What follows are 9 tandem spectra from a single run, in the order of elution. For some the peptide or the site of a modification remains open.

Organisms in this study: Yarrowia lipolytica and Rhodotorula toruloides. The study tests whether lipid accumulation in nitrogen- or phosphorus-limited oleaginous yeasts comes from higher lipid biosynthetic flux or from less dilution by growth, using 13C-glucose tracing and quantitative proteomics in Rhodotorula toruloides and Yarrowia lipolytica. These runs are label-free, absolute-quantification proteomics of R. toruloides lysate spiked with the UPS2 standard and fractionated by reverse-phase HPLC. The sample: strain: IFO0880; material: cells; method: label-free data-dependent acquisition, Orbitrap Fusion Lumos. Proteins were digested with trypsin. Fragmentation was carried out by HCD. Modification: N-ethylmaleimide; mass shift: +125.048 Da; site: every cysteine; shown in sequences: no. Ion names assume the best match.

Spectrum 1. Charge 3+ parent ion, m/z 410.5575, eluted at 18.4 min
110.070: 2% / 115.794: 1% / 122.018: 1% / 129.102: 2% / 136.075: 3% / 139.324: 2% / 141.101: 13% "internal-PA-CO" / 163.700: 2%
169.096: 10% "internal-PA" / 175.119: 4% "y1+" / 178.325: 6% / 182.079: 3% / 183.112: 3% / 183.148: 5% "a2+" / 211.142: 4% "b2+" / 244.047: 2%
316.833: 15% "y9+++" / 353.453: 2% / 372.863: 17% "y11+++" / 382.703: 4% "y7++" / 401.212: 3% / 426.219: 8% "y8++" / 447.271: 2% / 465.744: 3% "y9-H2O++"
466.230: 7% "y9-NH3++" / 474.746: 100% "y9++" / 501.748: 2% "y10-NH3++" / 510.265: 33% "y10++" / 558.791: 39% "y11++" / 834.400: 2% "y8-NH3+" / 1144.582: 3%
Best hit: LPAPSASSSTRR, confident

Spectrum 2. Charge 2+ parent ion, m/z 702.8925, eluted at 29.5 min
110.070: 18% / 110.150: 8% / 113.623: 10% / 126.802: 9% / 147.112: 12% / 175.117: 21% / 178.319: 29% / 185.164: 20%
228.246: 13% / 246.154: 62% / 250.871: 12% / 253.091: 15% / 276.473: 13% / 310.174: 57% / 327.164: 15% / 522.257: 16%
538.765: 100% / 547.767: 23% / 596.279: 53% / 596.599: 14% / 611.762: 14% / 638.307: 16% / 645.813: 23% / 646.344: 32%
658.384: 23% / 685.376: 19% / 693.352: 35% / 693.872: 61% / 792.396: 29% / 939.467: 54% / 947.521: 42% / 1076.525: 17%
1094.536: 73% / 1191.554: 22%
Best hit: no peptide assigned

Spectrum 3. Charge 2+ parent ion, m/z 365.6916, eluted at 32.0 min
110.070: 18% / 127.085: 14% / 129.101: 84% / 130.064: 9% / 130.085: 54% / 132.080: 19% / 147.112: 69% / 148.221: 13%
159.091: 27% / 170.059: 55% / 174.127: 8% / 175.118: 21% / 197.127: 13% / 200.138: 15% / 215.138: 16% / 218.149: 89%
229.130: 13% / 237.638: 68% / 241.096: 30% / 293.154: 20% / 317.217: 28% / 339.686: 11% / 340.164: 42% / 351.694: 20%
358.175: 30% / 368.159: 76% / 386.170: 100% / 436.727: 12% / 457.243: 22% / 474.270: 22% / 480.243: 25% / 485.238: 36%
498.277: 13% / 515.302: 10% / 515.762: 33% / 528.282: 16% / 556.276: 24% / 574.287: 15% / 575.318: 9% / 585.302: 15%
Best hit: no confident match

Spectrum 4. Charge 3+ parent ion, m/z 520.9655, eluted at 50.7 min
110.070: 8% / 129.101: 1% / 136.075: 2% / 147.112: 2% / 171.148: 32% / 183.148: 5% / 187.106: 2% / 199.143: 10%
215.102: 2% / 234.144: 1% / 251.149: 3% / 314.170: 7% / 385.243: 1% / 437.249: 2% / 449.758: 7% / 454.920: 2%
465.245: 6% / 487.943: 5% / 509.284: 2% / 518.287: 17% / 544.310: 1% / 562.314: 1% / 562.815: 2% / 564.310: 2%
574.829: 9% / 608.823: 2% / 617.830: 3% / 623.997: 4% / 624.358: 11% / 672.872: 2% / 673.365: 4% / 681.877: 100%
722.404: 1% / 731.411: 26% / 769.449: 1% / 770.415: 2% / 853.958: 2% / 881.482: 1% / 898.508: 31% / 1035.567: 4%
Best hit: none found

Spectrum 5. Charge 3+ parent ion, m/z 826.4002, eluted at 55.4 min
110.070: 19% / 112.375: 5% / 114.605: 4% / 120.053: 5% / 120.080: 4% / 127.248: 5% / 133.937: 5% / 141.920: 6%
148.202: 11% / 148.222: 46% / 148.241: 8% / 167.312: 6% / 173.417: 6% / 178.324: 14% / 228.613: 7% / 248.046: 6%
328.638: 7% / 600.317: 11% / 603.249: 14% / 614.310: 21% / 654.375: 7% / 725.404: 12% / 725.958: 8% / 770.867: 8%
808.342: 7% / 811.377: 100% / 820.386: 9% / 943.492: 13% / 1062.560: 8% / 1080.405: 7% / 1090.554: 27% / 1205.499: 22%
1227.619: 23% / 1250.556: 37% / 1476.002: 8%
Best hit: none found

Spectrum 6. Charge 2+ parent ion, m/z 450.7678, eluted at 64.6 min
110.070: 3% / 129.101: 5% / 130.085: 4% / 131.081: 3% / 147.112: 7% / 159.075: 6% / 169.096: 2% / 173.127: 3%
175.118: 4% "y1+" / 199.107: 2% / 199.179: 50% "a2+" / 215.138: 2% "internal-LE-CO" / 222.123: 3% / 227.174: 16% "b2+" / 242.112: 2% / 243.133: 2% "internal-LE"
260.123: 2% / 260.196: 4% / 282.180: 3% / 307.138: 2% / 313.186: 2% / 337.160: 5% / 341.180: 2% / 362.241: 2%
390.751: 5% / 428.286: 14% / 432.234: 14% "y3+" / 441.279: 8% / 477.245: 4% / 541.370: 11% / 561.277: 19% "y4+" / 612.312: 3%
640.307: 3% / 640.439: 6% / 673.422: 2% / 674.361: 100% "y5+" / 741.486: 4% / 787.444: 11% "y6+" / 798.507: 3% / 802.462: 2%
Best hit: LILEWAR, probable

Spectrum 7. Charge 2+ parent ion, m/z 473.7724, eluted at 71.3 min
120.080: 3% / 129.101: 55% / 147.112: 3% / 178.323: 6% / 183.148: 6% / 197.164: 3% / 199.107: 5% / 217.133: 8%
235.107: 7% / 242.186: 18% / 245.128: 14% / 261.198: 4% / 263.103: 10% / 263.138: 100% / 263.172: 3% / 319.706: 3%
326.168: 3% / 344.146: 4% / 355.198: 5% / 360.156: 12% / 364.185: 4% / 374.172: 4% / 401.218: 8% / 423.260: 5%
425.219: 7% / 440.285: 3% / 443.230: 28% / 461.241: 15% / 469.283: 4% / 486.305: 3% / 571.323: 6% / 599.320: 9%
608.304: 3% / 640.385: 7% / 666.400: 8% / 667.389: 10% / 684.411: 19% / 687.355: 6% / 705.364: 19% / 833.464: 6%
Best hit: no peptide assigned

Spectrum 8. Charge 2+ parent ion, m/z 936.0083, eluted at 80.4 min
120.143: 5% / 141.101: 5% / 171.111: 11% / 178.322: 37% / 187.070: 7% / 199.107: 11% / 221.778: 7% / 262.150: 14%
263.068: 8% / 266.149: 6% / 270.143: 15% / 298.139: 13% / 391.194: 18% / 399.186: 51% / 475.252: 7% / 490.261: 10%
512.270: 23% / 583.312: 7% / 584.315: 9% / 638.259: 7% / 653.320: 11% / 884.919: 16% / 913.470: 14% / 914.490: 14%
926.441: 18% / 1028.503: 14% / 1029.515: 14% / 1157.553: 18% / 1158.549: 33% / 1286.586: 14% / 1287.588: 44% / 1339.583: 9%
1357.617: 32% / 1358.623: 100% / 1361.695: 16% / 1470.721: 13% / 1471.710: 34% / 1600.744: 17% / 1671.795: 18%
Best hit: none found
Seems to contain ions of: TPAEIAEEDFLYVESR, 2+, precursor 934.95. Ions: 199.11 [b2+], 262.15 [y2+], 270.14 [b3+], 391.19 [y3+], 399.19 [b4+], 490.26 [y4+], 512.27 [b5+], 583.31 [b6+], 653.32 [y5+], 1028.50 [y8+], 1157.55 [y9+], 1286.59 [y10+], 1470.72 [y12+]

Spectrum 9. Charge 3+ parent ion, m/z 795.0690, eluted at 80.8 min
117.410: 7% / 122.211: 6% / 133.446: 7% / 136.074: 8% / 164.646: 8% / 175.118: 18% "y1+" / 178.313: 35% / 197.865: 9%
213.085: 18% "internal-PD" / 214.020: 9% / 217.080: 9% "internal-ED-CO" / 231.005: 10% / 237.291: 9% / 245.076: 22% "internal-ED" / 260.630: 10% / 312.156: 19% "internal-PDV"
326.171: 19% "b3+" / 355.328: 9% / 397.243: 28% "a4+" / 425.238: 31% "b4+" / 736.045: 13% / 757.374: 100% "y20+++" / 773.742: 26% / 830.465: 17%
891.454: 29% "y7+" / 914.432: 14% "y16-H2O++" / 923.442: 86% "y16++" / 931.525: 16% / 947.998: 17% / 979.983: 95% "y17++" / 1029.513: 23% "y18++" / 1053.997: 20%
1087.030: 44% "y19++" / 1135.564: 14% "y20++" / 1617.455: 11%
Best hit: LPDVIGNAIFAEDHEEM[Oxidation]VIVR, probable